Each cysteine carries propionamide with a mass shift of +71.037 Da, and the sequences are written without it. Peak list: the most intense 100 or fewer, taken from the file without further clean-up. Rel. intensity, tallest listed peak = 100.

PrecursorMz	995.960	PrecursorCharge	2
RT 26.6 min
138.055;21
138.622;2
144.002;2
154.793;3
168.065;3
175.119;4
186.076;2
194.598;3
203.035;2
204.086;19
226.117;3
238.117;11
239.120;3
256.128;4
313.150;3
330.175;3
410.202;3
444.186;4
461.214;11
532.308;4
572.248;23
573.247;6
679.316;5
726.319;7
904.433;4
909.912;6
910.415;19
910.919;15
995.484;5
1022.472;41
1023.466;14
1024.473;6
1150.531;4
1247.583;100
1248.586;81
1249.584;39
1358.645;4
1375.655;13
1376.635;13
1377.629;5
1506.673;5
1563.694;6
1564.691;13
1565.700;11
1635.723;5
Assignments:
- y1, 175.119
- int QP, 226.117
- int APS-H2O, 238.117
- int APS-H2O iso1, 239.120
- int APS, 256.128
- int QPS, 313.150
- b5-H2O, 410.202
- int PSAGM, 444.186
- int PSAGMQ, 572.248
- int PSAGMQ iso1, 573.247
- y12-H2O^2, 679.316
- b8-H2O, 726.319
- y17^2, 909.912
- y9, 1022.472
- y9 iso1, 1023.466
- y9 iso2, 1024.473
- y10, 1150.531
- y11, 1247.583
- y11 iso1, 1248.586
- y11 iso2, 1249.584
- y12, 1375.655
- y13, 1506.673
- y14, 1563.694
First choice: TAPSAGMQPQPSLCSSAMR
Estimated probability: 0.90
Mods: only the fixed ones; Chemical formula: C80H135N25O28S3; Monoisotopic mass: 1989.9071 Da; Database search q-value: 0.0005; Taxon: Homo sapiens; Measured neutral mass: 1989.905 Da; Order not fixed by the main ion series: T1-A2, P3-A5, P11-M18

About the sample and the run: The sample was taken from Homo sapiens. Recorded for this sample: material: brain tissue, Brodmann area 39; extract: sarkosyl-insoluble fraction; clinical group: progressive supranuclear palsy. The proteins were cleaved with trypsin. Run on Q Exactive HF, fragmented with HCD.